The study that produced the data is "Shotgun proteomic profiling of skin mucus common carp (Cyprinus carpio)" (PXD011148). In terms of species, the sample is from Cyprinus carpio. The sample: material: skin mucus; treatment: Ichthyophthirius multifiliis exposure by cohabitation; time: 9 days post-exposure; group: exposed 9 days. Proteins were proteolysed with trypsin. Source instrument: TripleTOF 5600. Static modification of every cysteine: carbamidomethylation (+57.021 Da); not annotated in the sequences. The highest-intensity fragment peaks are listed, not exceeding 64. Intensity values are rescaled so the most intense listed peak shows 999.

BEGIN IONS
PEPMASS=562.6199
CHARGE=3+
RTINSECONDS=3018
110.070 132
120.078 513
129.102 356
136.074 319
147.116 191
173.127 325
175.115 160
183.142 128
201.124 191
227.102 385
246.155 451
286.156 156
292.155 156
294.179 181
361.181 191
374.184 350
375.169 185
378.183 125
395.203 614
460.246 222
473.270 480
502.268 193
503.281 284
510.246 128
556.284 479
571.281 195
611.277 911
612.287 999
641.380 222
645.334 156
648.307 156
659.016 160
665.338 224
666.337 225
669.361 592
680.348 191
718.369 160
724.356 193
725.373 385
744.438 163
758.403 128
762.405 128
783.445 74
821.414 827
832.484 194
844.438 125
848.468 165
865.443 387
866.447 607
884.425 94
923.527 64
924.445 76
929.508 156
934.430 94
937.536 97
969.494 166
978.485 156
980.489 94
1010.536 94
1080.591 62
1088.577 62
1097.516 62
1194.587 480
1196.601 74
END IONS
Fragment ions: 611.28 -> y5, 821.41 -> y7, 395.20 -> y3, 120.08 -> F immonium, 1194.59 -> y10, 865.44 -> b7, 173.13 -> a2, 136.07 -> Y immonium, 666.34 -> b12-NH3^2, 724.36 -> y6, 502.27 -> internal KPEF, 201.12 -> b2, 718.37 -> b6, 378.18 -> y3-NH3, 1097.52 -> y9
Best hit: SIYKPEFPITDGYR
Confidence in the match: almost certain, 99%
Chemical formula: C79H116N18O23; Calculated monoisotopic mass: 1684.8461 Da; Precursor error: -4.9 ppm; Share of listed intensity explained: 34%; Bonds covered: 8 of 13; Observed mass: 1684.838 Da